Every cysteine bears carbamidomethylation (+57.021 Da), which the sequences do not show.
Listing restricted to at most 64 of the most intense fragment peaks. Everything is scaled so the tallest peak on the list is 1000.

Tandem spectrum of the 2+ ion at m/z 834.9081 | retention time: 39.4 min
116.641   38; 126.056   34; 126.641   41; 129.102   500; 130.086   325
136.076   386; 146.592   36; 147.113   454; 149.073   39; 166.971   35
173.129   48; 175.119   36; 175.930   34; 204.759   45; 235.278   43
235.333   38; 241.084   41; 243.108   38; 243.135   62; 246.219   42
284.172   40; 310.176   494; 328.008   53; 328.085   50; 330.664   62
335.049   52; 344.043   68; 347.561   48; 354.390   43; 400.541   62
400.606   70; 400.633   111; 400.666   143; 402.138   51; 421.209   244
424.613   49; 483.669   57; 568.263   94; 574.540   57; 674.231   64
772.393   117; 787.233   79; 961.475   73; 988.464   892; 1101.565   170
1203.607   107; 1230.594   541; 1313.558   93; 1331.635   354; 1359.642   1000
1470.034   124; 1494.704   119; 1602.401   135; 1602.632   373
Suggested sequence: SIRDQTASELEEYK
Match probability: 90%
Other candidates: n/a
Modifications: none; Molecular formula: C70H113N19O28; Mass error: +0.8 ppm; Matched intensity: 63%; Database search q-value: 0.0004; Neutral mass: 1667.802 Da
Annotation: 1359.642 [b12], 988.464 [b9], 1230.594 [b11], 129.102 [y1-H2O], 310.176 [y2], 147.113 [y1], 136.076 [immonium Y], 130.086 [y1-NH3], 421.209 [y3-H2O], 1101.565 [b10], 772.393 [b7], 568.263 [y4], 243.135 [int EL], 173.129 [a2]

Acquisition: This sample is of Schistosoma mansoni origin. Digestion protease: trypsin.